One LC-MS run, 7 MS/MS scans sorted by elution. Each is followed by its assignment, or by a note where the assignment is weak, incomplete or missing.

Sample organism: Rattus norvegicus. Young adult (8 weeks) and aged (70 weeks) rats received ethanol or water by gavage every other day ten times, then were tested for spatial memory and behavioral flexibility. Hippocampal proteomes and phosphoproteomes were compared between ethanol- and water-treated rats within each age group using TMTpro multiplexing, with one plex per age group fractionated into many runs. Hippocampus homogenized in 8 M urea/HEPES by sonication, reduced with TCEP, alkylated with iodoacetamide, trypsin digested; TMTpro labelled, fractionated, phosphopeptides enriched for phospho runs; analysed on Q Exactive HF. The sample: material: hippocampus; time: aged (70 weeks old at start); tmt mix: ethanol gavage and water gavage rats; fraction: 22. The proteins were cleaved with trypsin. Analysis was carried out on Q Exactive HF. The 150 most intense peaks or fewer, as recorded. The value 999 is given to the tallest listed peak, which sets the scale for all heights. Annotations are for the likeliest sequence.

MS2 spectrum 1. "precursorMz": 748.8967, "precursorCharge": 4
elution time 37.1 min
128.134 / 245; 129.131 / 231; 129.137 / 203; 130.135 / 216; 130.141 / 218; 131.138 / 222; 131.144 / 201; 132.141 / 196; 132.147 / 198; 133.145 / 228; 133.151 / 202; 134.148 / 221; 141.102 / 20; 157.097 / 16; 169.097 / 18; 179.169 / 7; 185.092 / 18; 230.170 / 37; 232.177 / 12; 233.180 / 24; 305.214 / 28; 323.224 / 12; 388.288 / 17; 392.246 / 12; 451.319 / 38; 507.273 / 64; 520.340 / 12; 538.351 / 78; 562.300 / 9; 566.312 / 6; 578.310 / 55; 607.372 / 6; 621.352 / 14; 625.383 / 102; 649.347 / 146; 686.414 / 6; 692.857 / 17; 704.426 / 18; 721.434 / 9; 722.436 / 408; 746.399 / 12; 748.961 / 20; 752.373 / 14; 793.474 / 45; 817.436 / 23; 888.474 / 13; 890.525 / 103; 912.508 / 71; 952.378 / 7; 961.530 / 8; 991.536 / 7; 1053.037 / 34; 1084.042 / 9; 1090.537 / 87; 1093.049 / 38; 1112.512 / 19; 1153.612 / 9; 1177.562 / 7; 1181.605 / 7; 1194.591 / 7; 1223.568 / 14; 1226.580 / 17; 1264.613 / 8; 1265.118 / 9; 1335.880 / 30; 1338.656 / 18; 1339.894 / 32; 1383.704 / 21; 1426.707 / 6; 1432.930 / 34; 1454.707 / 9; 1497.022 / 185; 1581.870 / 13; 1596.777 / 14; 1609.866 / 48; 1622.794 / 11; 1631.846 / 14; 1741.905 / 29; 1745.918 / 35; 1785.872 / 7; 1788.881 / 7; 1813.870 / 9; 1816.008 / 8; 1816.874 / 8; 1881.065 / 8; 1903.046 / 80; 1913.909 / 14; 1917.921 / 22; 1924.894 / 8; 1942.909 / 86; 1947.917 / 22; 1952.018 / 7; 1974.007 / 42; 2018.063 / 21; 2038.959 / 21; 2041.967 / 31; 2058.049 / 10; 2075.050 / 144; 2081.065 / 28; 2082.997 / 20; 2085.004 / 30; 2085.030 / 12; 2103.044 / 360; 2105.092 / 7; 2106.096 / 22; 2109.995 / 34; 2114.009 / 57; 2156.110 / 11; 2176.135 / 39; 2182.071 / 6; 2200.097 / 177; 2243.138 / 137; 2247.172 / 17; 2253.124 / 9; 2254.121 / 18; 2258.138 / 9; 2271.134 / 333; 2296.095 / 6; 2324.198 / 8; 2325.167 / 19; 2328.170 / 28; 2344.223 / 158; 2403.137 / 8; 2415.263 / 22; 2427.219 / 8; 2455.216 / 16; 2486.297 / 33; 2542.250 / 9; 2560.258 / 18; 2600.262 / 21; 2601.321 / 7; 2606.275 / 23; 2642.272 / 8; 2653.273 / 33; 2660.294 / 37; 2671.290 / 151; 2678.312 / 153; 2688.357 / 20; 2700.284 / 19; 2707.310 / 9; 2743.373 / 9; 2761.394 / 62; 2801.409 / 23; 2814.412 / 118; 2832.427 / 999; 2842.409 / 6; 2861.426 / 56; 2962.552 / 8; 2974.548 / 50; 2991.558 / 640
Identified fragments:
- 451.319: y1
- 538.351: y2
- 625.383: y3
- 722.436: y4
- 793.474: y5
- 890.525: y6
- 1383.704: y11
- 1816.008: y12
- 1903.046: y13
- 2018.063: y14
- 2105.092: y15
- 2176.135: y16
- 2247.172: y17
- 2344.223: y18
- 2415.263: y19
- 2486.297: y20
- 2601.321: y21
- 392.246: b1
- 507.273: b2
- 578.310: b3
- 649.347: b4
- 746.399: b5
- 817.436: b6
- 888.474: b7
- 1090.537: b9
- 1177.562: b10
- 1609.866: b11
- 1952.018: b15
- 2103.044: b16
- 2200.097: b17
- 2271.134: b18
- 2455.216: b20
- 2542.250: b21
- 520.340: y2-H2O
- 607.372: y3-H2O
- 704.426: y4-H2O
- 1181.605: y9-H2O
- 2085.030: b16-H2O
- 2182.071: b17-H2O
- 2253.124: b18-H2O
- 2254.121: b18-NH3
- 621.352: a4
- 1581.870: a11
- 2075.050: a16
- 2243.138: a18
- 2427.219: a20
- 305.214: tag ion
- 128.134: reporter ion
- 129.131: reporter ion
- 129.137: reporter ion
- 130.135: reporter ion
- 130.141: reporter ion
- 131.138: reporter ion
- 131.144: reporter ion
- 132.141: reporter ion
- 132.147: reporter ion
- 133.145: reporter ion
- 133.151: reporter ion
- 134.148: reporter ion
Potential peptides: {"[+304.2071]-SDAAPAASDSK[+304.2071]PSSAEPAPSSK[+304.2071] + a sodium ion in place of a proton (+21.982 Da) (site open)": "90%"}

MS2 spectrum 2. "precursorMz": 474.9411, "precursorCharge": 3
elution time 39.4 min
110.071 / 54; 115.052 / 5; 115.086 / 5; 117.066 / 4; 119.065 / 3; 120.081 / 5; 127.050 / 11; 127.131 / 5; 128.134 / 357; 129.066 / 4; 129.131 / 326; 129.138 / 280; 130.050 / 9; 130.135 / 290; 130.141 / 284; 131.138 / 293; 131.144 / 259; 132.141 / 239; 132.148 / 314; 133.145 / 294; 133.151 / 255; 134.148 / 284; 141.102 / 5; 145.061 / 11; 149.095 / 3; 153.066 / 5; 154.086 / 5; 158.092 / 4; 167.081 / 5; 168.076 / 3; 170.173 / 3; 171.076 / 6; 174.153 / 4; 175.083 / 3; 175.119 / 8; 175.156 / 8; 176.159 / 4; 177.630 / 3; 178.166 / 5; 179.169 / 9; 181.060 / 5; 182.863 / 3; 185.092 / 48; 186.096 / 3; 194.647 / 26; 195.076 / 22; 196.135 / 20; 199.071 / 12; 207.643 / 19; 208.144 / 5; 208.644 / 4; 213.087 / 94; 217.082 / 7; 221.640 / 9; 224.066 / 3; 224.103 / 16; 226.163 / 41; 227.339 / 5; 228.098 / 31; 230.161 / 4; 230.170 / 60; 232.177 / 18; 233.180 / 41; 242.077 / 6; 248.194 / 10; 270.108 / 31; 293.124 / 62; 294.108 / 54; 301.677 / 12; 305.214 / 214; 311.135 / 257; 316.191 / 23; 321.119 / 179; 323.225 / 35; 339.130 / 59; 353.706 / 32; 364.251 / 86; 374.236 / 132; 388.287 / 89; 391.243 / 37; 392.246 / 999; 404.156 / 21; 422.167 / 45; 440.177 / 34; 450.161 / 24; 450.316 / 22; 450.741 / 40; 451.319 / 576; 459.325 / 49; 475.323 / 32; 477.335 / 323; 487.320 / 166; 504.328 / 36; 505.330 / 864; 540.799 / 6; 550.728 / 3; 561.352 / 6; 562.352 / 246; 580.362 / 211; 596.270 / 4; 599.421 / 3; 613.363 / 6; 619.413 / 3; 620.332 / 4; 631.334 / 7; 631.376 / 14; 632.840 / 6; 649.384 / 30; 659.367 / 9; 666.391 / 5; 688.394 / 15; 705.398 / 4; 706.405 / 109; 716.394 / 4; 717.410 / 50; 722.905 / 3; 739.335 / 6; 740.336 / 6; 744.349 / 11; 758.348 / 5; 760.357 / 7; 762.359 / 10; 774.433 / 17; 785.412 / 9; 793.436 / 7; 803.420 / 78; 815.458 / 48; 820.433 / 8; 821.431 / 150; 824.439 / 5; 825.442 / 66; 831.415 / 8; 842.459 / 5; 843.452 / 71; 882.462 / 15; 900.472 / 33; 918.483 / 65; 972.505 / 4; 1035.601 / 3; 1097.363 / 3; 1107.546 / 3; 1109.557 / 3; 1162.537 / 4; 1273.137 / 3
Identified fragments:
- 451.319: y1
- 226.163: y1++
- 580.362: y2
- 649.384: y3
- 706.405: y4
- 353.706: y4++
- 821.431: y5
- 918.483: y6
- 392.246: b1
- 505.330: b2
- 717.410: b4
- 774.433: b5
- 843.452: b6
- 562.352: y2-H2O
- 631.376: y3-H2O
- 316.191: y3-H2O++
- 688.394: y4-H2O
- 803.420: y5-H2O
- 900.472: y6-H2O
- 450.741: y6-H2O++
- 487.320: b2-H2O
- 825.442: b6-H2O
- 364.251: a1
- 477.335: a2
- 815.458: a6
- 127.050: int(GS[-18.0106])
- 171.076: int(S[-18.0106]E-CO)
- 181.060: int(S[-18.0106]E-H2O)
- 185.092: int(PD-CO)
- 199.071: int(S[-18.0106]E)
- 213.087: int(PD)
- 224.066: int(DGS[-18.0106]-H2O)
- 242.077: int(DGS[-18.0106])
- 270.108: int(PDG)
- 339.130: int(PDGS[-18.0106])
- 305.214: tag ion
- 127.131: reporter ion
- 128.134: reporter ion
- 129.131: reporter ion
- 129.138: reporter ion
- 130.135: reporter ion
- 130.141: reporter ion
- 131.138: reporter ion
- 131.144: reporter ion
- 132.141: reporter ion
- 132.148: reporter ion
- 133.145: reporter ion
- 133.151: reporter ion
- 134.148: reporter ion
- 186.096: int(PD-CO) 13C
Potential peptides: {"[+304.2071]-SIPDGS[-18.0106]EK[+304.2071]": "90%"}
Elemental formula: C50[13C]14H105N11[15N]4O20; Cleavages seen: 7 of 7; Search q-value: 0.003; Order not shown by the fragments: none

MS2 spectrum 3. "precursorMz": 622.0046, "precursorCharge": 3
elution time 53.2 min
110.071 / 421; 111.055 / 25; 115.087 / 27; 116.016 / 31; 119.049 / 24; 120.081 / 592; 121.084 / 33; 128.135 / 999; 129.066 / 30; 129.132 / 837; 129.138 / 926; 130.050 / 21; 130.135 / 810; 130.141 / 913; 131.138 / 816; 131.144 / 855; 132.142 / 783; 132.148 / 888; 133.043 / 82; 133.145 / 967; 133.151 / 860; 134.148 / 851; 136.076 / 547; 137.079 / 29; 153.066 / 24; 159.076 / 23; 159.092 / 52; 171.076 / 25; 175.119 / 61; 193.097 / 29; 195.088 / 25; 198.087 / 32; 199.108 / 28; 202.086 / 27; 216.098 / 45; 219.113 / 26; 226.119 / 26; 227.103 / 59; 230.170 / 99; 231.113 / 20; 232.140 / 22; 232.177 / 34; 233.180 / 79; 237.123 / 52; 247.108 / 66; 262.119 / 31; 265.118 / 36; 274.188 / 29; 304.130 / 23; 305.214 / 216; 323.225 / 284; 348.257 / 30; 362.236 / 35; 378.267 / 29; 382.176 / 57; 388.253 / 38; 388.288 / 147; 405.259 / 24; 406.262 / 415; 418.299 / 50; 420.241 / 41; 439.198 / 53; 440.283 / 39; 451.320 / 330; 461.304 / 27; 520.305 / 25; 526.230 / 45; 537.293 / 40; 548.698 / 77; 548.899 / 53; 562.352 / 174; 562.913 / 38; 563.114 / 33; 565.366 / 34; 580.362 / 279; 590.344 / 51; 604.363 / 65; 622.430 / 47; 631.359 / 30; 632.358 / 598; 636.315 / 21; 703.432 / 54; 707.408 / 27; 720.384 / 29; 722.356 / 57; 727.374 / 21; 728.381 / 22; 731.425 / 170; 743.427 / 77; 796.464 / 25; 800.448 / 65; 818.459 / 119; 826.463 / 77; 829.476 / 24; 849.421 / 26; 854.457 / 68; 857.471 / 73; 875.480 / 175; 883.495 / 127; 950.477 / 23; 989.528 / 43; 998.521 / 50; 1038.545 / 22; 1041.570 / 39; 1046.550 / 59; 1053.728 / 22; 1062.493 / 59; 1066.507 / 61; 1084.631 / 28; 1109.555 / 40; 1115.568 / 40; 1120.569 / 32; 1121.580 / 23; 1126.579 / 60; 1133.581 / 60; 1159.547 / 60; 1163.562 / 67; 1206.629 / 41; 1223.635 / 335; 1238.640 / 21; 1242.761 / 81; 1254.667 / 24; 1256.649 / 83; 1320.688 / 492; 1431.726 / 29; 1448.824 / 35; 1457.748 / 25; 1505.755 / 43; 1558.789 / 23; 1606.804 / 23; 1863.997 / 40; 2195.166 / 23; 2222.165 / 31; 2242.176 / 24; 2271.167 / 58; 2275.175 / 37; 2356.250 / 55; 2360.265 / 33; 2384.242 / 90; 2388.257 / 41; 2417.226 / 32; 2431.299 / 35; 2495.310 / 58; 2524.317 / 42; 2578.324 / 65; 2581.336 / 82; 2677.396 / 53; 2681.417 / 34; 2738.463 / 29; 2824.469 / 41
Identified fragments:
- 451.320: y1
- 580.362: y2
- 743.427: y3
- 826.463: y4
- 989.528: y5
- 1046.550: y6
- 1133.581: y7
- 406.262: b1
- 632.358: b3
- 731.425: b4
- 818.459: b5
- 875.480: b6
- 1038.545: b7
- 562.352: y2-H2O
- 1115.568: y7-H2O
- 800.448: b5-H2O
- 857.471: b6-H2O
- 378.267: a1
- 604.363: a3
- 703.432: a4
- 1863.997: prec
- 304.130: int(GYT[-18.0106])
- 136.076: imm. Y
- 305.214: tag ion
- 128.135: reporter ion
- 129.132: reporter ion
- 129.138: reporter ion
- 130.135: reporter ion
- 130.141: reporter ion
- 131.138: reporter ion
- 131.144: reporter ion
- 132.142: reporter ion
- 132.148: reporter ion
- 133.145: reporter ion
- 133.151: reporter ion
- 134.148: reporter ion
- 137.079: imm. Y 13C
Potential peptides: {"[+304.2071]-TPEVSGYT[-18.0106]YEK[+304.2071]": "90%"}
Elemental formula: C73[13C]14H132N14[15N]4O26; Cleavages seen: 9 of 10; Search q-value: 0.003; Order not shown by the fragments: P2-E3

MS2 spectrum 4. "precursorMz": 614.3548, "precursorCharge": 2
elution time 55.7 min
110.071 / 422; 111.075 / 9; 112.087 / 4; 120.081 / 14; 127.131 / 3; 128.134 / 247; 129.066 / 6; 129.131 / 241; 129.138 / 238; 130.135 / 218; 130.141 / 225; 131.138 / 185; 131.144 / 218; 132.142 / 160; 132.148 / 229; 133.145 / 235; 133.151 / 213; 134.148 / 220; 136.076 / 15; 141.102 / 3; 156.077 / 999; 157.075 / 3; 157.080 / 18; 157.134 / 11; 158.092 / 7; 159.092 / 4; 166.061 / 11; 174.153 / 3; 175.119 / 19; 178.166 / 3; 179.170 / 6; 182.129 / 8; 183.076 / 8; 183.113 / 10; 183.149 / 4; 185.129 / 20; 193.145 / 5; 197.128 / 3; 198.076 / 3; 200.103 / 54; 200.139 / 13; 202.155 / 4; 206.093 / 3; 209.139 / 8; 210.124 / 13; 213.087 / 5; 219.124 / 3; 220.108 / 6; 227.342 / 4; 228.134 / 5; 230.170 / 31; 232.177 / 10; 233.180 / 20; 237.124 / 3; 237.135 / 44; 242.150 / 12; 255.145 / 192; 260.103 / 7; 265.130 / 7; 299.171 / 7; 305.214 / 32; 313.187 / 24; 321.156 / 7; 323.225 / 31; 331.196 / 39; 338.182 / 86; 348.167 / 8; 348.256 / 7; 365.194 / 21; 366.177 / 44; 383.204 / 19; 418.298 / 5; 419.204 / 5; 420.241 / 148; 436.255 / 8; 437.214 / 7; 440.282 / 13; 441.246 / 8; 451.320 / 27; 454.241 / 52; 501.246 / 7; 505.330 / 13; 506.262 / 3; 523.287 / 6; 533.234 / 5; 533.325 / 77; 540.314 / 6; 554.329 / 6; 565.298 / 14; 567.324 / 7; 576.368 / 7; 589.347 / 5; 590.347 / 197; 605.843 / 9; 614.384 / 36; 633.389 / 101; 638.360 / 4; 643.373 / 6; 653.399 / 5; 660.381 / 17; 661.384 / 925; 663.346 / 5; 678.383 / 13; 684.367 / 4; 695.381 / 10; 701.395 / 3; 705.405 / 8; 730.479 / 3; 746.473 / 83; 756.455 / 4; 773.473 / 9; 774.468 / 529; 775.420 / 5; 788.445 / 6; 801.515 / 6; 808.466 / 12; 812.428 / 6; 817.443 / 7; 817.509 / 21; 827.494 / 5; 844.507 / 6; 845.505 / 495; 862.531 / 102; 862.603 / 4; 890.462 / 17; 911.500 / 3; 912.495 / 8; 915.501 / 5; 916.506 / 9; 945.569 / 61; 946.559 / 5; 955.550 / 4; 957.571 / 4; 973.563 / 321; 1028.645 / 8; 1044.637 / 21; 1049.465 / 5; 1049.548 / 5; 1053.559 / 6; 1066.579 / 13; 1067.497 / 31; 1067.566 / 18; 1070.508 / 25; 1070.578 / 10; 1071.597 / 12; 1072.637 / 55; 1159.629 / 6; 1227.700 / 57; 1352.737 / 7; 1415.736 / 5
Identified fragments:
- 156.077: y1
- 255.145: y2
- 383.204: y3
- 454.241: y4
- 567.324: y5
- 638.360: y6
- 695.381: y7
- 808.466: y8
- 420.241: b1
- 533.325: b2
- 590.347: b3
- 661.384: b4
- 774.468: b5
- 845.505: b6
- 973.563: b7
- 1072.637: b8
- 237.135: y2-H2O
- 365.194: y3-H2O
- 366.177: y3-NH3
- 437.214: y4-NH3
- 643.373: b4-H2O
- 756.455: b5-H2O
- 827.494: b6-H2O
- 955.550: b7-H2O
- 505.330: a2
- 633.389: a4
- 746.473: a5
- 817.509: a6
- 945.569: a7
- 1044.637: a8
- 605.843: prec-NH3++
- 1227.700: prec
- 129.066: int(GA)
- 157.134: int(AI-CO)
- 185.129: int(AI)
- 200.103: int(AQ)
- 200.139: int(QV-CO)
- 228.134: int(QV)
- 242.150: int(IGA)
- 299.171: int(AQV)
- 313.187: int(IAQ)
- 110.071: imm. H
- 305.214: tag ion
- 127.131: reporter ion
- 128.134: reporter ion
- 129.131: reporter ion
- 129.138: reporter ion
- 130.135: reporter ion
- 130.141: reporter ion
- 131.138: reporter ion
- 131.144: reporter ion
- 132.142: reporter ion
- 132.148: reporter ion
- 133.145: reporter ion
- 133.151: reporter ion
- 134.148: reporter ion
- 111.075: imm. H 13C
- 157.080: y1 13C
Potential peptides: {"[+304.2071]-DIGAIAQVH": "99%"}
Elemental formula: C48[13C]7H91N13[15N]2O16; Cleavages seen: 8 of 8; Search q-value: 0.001; Order not shown by the fragments: none

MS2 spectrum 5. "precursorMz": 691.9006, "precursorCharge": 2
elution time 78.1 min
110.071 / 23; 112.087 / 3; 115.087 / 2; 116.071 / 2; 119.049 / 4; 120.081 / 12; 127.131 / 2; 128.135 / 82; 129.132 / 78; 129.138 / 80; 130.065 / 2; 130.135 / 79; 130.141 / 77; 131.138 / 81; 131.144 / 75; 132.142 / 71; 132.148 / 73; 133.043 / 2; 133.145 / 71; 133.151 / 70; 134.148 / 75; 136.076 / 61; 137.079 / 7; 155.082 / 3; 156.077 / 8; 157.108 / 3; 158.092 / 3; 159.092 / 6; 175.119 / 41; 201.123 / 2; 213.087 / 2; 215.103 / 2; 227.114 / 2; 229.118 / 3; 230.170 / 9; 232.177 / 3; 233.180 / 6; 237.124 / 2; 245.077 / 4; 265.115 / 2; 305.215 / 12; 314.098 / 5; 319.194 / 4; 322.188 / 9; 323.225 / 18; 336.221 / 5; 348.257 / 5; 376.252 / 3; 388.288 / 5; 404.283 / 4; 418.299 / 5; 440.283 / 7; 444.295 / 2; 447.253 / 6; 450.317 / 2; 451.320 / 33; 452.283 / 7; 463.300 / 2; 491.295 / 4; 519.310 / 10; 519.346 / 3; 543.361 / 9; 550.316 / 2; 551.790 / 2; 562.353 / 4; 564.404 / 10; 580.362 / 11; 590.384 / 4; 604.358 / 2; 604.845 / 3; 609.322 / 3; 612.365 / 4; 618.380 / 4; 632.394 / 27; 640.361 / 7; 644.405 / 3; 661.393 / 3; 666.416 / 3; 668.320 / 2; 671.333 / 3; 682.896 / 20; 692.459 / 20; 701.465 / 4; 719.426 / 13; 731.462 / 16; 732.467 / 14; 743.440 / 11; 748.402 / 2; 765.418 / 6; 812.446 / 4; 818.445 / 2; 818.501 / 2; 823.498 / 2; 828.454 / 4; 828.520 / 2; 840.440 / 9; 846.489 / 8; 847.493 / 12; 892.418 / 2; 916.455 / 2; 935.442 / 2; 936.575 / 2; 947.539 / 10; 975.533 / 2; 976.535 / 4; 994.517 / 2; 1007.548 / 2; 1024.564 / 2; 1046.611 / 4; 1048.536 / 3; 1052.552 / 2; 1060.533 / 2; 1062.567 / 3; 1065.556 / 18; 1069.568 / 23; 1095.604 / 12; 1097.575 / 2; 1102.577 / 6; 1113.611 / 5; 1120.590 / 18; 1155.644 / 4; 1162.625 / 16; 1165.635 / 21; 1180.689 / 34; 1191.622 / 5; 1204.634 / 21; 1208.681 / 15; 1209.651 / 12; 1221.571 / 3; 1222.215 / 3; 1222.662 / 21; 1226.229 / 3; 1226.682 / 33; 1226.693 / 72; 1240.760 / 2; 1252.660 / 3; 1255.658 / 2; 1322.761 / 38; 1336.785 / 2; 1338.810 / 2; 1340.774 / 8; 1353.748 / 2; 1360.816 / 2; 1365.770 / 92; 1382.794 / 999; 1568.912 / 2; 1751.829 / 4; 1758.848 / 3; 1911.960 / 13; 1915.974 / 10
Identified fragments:
- 175.119: y1
- 543.361: y5
- 743.440: y7
- 1007.548: y9
- 376.252: b1
- 640.361: b3
- 840.440: b5
- 1024.564: b7
- 1095.604: b8
- 1208.681: b9
- 157.108: y1-H2O
- 158.092: y1-NH3
- 348.257: a1
- 612.365: a3
- 812.446: a5
- 1180.689: a9
- 682.896: prec-H2O++
- 1382.794: prec
- 112.087: imm. R-NH3
- 305.215: tag ion
- 127.131: reporter ion
- 128.135: reporter ion
- 129.132: reporter ion
- 129.138: reporter ion
- 130.135: reporter ion
- 130.141: reporter ion
- 131.138: reporter ion
- 131.144: reporter ion
- 132.142: reporter ion
- 132.148: reporter ion
- 133.145: reporter ion
- 133.151: reporter ion
- 134.148: reporter ion
Potential peptides: {"[+304.2071]-ALEAELAALR plus a sodium ion in place of a proton (+21.982 Da), site not determined": "40%"}

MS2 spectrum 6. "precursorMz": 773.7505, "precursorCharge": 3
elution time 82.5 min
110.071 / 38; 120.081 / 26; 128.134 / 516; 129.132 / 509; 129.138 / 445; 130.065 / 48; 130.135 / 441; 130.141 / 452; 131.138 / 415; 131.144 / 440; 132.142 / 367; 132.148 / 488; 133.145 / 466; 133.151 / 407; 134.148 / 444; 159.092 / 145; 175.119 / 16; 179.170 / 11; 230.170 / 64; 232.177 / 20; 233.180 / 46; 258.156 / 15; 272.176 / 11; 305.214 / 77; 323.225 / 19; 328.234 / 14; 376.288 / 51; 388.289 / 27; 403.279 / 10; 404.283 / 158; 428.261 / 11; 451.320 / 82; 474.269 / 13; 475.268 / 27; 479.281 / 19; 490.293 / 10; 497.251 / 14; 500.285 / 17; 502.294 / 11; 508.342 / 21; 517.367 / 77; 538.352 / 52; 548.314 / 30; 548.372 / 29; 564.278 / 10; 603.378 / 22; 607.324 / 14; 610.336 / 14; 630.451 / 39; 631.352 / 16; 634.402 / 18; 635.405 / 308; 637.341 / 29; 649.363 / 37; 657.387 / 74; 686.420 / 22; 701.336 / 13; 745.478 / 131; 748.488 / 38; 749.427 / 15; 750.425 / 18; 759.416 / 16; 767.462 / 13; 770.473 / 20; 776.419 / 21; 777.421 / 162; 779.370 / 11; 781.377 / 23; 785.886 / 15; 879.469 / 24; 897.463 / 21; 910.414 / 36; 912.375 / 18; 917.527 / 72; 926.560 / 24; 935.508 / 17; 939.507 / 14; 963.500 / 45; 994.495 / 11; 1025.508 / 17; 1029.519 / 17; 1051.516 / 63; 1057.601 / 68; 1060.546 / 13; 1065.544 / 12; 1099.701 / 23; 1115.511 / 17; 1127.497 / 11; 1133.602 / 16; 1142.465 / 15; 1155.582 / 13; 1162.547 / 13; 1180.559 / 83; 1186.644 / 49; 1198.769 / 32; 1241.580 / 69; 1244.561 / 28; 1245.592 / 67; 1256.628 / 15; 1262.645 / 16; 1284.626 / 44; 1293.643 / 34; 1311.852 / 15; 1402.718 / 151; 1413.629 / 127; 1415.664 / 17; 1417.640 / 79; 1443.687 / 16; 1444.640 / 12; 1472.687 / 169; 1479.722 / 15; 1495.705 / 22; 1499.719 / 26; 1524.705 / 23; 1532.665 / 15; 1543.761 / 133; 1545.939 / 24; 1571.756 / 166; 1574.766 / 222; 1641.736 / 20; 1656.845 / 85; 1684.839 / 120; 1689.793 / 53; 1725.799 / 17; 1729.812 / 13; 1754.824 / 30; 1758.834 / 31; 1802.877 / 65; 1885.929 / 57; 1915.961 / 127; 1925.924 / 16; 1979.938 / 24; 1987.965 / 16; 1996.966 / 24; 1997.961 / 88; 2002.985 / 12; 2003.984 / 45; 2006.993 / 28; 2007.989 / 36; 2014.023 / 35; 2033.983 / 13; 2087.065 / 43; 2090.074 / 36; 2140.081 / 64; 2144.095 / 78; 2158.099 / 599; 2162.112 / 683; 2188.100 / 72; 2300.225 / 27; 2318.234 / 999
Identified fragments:
- 451.320: y1
- 538.352: y2
- 635.405: y3
- 748.488: y4
- 1186.644: y8
- 1402.718: y10
- 1574.766: y12
- 1689.793: y13
- 1802.877: y14
- 1915.961: y15
- 404.283: b1
- 517.367: b2
- 630.451: b3
- 745.478: b4
- 917.527: b6
- 1133.602: b8
- 1284.626: b9
- 1415.664: b10
- 1472.687: b11
- 1571.756: b12
- 1684.839: b13
- 779.370: y12-NH3++
- 376.288: a1
- 1256.628: a9
- 1543.761: a12
- 1656.845: a13
- 305.214: tag ion
- 128.134: reporter ion
- 129.132: reporter ion
- 129.138: reporter ion
- 130.135: reporter ion
- 130.141: reporter ion
- 131.138: reporter ion
- 131.144: reporter ion
- 132.142: reporter ion
- 132.148: reporter ion
- 133.145: reporter ion
- 133.151: reporter ion
- 134.148: reporter ion
Potential peptides: {"[+304.2071]-VILDGDSEEMGVIPSK[+304.2071] plus a sodium ion in place of a proton (+21.982 Da), site not determined": "90%"}

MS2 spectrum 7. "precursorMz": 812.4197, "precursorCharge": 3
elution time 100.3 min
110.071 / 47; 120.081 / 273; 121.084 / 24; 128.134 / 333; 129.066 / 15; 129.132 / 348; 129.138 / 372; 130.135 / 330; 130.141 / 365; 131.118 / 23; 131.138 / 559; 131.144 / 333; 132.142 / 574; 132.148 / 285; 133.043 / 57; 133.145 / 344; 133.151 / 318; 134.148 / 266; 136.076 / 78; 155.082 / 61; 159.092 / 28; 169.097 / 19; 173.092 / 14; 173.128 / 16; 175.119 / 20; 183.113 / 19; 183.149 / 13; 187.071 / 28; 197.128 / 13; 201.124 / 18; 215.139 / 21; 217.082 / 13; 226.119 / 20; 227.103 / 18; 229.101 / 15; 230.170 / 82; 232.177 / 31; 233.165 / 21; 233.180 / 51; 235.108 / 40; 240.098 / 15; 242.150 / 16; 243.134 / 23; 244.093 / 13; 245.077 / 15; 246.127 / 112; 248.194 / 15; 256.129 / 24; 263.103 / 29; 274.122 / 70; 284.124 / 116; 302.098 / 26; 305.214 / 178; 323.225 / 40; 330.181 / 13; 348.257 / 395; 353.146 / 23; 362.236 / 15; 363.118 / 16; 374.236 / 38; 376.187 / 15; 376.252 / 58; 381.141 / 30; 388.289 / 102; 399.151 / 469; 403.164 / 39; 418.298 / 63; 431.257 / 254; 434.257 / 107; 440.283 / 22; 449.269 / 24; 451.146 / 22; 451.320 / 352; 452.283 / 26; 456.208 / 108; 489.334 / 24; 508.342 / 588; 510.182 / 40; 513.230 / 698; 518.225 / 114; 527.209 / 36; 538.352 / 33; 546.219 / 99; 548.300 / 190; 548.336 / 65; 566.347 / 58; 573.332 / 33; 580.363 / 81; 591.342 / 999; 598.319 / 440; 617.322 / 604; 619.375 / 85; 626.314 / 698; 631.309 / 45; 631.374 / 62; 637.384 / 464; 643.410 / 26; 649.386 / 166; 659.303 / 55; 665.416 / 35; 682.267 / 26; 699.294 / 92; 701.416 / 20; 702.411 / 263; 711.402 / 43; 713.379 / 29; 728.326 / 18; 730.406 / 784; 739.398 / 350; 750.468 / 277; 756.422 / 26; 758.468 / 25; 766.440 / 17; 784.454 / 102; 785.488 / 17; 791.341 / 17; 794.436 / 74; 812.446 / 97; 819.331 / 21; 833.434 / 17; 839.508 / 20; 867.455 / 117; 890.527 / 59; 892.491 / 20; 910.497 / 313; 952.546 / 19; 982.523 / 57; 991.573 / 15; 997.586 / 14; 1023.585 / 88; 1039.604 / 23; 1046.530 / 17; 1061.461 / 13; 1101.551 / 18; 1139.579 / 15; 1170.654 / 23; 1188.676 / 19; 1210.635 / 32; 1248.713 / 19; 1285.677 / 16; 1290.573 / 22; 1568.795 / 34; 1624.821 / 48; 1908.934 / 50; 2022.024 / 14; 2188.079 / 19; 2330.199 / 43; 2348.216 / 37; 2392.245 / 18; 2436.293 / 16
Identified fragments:
- 451.320: y1
- 508.342: y2
- 637.384: y3
- 750.468: y4
- 910.497: y5
- 1023.585: y6
- 1170.654: y7
- 1285.677: y8
- 1568.795: y11
- 456.208: b1
- 513.230: b2
- 626.314: b3
- 739.398: b4
- 867.455: b5
- 619.375: y3-H2O
- 892.491: y5-H2O
- 598.319: a3
- 711.402: a4
- 284.124: int(PGE)
- 302.098: int(GED)
- 376.187: int(DFL)
- 399.151: int(PGED)
- 403.164: int(C[+57.0215]LE)
- 546.219: int(PGEDF)
- 659.303: int(PGEDFL)
- 120.081: imm. F
- 133.043: imm. C(cam)
- 305.214: tag ion
- 128.134: reporter ion
- 129.132: reporter ion
- 129.138: reporter ion
- 130.135: reporter ion
- 130.141: reporter ion
- 131.138: reporter ion
- 131.144: reporter ion
- 132.142: reporter ion
- 132.148: reporter ion
- 133.145: reporter ion
- 133.151: reporter ion
- 134.148: reporter ion
- 121.084: imm. F 13C
Potential peptides: {"[+304.2071]-C[+47.9847]GIIQPGEDFLC[+57.0215]LEGK[+304.2071]": "90%"}
Elemental formula: C93[13C]14H173N21[15N]4O34S2; Cleavages seen: 13 of 15; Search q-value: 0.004; Order not shown by the fragments: P6-E8